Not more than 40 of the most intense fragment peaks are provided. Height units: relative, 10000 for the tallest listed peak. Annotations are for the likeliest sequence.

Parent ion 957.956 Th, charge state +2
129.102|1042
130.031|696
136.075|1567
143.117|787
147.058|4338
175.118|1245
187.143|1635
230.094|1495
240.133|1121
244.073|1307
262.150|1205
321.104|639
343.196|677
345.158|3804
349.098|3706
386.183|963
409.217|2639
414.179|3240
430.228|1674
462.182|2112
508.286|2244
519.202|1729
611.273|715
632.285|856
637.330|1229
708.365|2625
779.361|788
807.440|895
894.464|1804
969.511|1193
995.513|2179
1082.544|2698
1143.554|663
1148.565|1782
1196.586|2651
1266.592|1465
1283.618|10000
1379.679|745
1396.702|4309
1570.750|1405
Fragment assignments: 175.118 (y1 +R) | 262.150 (y2 +S) | 409.217 (y3 +F) | 508.286 (y4 +V) | 637.330 (y5 +E) | 708.365 (y6 +A) | 807.440 (y7 +V) | 894.464 (y8 +S) | 995.513 (y9 +T) | 1082.544 (y10 +S) | 1196.586 (y11 +N) | 1283.618 (y12 +S) | 1396.702 (y13 +I) | 519.202 (b4) | 632.285 (b5 +I) | 1266.592 (y12-NH3) | 1379.679 (y13-NH3)
Candidate sequences:
1) (+57.02)-AVC(+57.02)MISNSTSVAEVFSR | tentative
2) AVC(+57.02)M(+57.02)ISNSTSVAEVFSR | doubtful
Localization is not certain.
Precursor neutral mass: 1913.897 Da

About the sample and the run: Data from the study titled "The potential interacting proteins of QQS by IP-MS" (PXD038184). Sample species: Arabidopsis thaliana. Recorded for this sample: material: anthers; time: flower stage 12-15; extract: immunoprecipitate. Enzyme: trypsin. Data were collected with HCD fragmentation on LTQ.